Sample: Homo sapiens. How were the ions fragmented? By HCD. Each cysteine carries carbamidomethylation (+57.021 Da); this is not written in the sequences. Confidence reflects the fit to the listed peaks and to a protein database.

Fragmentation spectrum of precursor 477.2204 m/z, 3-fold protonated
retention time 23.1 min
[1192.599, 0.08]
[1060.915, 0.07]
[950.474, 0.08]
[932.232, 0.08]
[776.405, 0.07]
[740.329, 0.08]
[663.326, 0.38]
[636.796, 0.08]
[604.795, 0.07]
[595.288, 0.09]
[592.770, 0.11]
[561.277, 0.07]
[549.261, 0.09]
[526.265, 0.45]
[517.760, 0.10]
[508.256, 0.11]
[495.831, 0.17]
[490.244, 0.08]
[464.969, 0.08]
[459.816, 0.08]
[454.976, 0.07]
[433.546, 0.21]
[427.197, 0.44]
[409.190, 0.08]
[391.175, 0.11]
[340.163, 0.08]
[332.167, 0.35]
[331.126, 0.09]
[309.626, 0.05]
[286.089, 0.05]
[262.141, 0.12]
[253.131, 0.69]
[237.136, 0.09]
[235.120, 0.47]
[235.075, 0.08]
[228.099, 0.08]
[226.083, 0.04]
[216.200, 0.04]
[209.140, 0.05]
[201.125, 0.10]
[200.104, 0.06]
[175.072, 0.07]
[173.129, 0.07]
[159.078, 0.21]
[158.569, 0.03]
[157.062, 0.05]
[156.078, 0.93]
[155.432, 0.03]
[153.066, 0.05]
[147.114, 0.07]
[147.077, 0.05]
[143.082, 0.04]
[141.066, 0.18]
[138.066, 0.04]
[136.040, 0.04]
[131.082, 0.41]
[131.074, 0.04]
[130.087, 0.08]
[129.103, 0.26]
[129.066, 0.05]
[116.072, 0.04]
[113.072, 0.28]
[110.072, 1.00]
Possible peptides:
1) GTSSM(+15.99)SSLHVSSPH (99%)
Modifications: oxidation on M5; Backbone bonds with an ion: 11 of 13; Protein match: Popeye domain-containing protein 1 (POPDC1, Q8NE79); Location: 312-325; Precursor neutral mass: 1428.639 Da; Residues the ladder does not order: G1-T2
Peak assignments: y1 (156.078) | y2 (253.131) | y3 (340.163) | y4 (427.197) | y5 (526.265) | y6 (663.326) | y6^2 (332.167) | y7 (776.405) | y9 (950.474) | y10^2 (549.261) | y11^2 (592.770) | b2 (159.078) | y1-H2O (138.066) | y2-H2O (235.120) | y4-H2O (409.190) | y5-H2O (508.256) | b2-H2O (141.066) | b3-H2O (228.099) | a2 (131.082) | int. SS-CO (147.077) | int. SS-H2O (157.062) | int. SL-CO (173.129) | int. SS (175.072) | int. SL (201.125) | int. HV-CO (209.140) | int. SM(+15.99) (235.075) | int. HV (237.136) | immonium H (110.072)